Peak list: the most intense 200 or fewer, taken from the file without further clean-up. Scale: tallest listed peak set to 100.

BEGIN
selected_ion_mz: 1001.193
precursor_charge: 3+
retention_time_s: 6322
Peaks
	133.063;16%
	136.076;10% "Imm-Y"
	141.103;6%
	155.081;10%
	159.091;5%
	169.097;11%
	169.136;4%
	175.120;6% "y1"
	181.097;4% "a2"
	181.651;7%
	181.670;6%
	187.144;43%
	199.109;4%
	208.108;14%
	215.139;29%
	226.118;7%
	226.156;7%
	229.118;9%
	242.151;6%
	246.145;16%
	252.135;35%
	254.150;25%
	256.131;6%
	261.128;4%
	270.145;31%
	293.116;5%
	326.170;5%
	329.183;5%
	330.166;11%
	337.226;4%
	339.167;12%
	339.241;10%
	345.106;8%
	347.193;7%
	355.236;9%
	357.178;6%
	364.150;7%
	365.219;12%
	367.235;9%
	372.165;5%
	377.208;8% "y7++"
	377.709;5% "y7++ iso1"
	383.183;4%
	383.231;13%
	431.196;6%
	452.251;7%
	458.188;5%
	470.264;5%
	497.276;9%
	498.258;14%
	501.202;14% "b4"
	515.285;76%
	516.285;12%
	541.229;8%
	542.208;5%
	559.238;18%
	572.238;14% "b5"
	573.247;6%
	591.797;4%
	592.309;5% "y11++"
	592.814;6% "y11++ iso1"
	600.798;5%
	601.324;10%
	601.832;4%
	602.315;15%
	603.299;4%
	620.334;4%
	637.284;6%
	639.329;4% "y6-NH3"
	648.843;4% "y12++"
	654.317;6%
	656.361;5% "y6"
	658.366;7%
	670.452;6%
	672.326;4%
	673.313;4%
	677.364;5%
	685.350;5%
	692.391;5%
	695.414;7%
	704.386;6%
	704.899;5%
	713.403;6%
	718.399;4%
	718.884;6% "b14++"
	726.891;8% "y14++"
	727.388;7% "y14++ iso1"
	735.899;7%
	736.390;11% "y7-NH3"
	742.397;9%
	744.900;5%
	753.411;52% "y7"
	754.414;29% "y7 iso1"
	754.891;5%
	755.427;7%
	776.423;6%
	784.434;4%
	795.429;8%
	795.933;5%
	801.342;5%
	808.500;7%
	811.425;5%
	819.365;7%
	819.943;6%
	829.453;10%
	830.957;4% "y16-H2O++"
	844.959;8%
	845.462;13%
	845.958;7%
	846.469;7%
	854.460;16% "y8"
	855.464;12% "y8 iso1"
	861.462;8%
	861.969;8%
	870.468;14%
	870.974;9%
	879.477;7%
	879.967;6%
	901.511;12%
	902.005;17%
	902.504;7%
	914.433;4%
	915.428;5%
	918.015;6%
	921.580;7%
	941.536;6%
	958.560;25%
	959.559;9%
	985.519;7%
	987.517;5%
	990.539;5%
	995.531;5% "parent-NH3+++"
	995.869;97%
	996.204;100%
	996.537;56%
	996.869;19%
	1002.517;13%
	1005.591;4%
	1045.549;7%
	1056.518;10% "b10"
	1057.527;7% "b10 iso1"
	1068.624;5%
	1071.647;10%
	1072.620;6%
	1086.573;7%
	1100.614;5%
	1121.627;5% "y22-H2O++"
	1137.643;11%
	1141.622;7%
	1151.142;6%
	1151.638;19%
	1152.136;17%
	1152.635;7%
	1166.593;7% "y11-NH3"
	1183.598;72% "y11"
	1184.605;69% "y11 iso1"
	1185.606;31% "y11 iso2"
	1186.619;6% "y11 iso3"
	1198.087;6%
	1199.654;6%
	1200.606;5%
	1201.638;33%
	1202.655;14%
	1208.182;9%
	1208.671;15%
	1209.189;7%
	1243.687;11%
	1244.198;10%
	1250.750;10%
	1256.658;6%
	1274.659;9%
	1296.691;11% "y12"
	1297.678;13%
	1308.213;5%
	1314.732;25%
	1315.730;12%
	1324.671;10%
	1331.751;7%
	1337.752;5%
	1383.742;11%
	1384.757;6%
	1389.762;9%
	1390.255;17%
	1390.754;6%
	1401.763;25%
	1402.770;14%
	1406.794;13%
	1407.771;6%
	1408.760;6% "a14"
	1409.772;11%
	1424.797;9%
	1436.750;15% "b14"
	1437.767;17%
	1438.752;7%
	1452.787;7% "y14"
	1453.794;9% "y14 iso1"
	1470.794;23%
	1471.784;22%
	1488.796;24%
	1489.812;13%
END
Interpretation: [-17.0265]-QPYEALGGTRPGLIP[+15.9949]GVIPTMTPPPGMVR (0.70) / [-17.0265]-QPYEALGGTRPGLIPGVIPTM[+15.9949]TPPPGMVR (0.20)
Organism: Mycobacterium tuberculosis
Measured neutral mass: 3000.557 Da

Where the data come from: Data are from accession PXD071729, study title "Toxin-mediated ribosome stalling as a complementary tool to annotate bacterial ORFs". Origin (species): Mycobacterium tuberculosis H37Rv. Proteins were subjected to digestion with trypsin. The mass spectrometer was Orbitrap Eclipse.